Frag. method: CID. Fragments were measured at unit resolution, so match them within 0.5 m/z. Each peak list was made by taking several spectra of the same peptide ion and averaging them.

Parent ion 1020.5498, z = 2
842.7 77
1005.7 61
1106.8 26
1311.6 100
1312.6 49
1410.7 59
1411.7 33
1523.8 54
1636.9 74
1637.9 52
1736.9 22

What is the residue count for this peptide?
15 amino acid residues.

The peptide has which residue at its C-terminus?
The residue is arginine (R).

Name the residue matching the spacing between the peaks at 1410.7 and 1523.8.
The gap is 113.1, which matches leucine or isoleucine (L/I), residue mass 113.1.

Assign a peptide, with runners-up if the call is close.
(+304.21)-VILVLYTSPTC(+57.02)GPC(+57.02)R, almost certain

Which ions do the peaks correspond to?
[(1311.6, "y11"), (1410.7, "y12"), (1523.8, "y13"), (1636.9, "y14"), (842.7, "b5"), (1005.7, "b6"), (1106.8, "b7"), (1312.6, "y11 iso1"), (1411.7, "y12 iso1"), (1637.9, "y14 iso1")]